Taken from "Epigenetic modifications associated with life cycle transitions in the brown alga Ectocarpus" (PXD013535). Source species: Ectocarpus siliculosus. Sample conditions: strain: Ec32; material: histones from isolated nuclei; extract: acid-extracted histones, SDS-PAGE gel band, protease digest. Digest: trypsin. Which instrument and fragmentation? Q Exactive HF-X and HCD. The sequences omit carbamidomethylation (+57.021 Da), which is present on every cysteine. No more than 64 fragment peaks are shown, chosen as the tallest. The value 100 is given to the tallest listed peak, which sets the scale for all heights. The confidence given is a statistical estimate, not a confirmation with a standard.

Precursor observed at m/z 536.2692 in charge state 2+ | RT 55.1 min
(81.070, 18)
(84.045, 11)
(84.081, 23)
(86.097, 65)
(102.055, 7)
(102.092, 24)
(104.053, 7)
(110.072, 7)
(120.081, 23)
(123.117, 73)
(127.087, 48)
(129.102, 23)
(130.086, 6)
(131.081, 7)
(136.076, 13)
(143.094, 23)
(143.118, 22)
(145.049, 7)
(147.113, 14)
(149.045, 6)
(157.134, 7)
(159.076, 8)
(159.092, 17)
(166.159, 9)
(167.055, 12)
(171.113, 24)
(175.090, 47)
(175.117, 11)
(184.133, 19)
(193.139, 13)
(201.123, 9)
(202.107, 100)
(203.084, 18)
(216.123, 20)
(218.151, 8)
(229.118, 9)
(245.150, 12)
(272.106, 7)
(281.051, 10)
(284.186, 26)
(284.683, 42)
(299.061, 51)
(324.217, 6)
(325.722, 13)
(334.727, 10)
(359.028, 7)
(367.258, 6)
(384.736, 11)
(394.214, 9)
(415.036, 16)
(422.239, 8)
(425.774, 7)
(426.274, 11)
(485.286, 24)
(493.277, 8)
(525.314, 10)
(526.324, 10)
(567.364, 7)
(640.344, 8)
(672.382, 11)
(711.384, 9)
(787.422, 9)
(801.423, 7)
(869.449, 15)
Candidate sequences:
#1 AMSAAFAGFAK, 0.99
Mods: none | Theoretical neutral mass: 1070.5219 Da | Matched intensity: 21% | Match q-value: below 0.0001 | Protein match: Uncharacterized protein (Esi_0035_0076, D7FYU4) | Species: Ectocarpus siliculosus | Residues whose order the peaks leave open: A1-M2, S3-A4, G8-F9
Matched peaks: imm(K-NH3) 84.081 | imm(M) 104.053 | imm(F) 120.081 | y1-H2O 129.102 | y1-NH3 130.086 | y1 147.113 | a2 175.090 | y2-NH3 201.123 | b2 203.084 | y2 218.151 | b3-H2O 272.106 | y4 422.239 | y5 493.277 | y6 640.344 | y7 711.384 | y9 869.449